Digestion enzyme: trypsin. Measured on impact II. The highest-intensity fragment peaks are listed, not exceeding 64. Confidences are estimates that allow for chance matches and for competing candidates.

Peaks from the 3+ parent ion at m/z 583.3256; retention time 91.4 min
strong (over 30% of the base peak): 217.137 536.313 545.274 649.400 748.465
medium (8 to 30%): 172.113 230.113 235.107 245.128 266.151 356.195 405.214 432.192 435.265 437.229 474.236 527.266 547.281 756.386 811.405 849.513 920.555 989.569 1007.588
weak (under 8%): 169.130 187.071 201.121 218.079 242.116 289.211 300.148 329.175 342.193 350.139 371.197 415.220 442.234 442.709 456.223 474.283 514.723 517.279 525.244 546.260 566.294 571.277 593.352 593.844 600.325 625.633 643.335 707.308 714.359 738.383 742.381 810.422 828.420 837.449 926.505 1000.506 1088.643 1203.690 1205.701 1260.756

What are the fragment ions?
internal TV: 201.121
a2: 217.137
internal TGA: 230.113
b2: 245.128
y3: 435.265
b5-H2O: 456.223
b5: 474.236
a6: 517.279
b6-H2O: 527.266
y4: 536.313
b6: 545.274
y11-H2O^2: 593.352
y11-NH3^2: 593.844
y5: 649.400
y6: 748.465
b9-H2O: 810.422
b9: 828.420
y7: 849.513
y8: 920.555
y9-H2O: 989.569
b11: 1000.506
y9: 1007.588
y10-H2O: 1088.643
y11: 1203.690

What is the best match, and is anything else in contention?
MITGAAPVSATVLTFLR (near certain, 99%)

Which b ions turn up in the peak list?
b2, b5, b6, b9 and b11.

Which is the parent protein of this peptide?
Long-chain-fatty-acid--CoA ligase 1 (Acsl1, P18163), residues 432 to 448.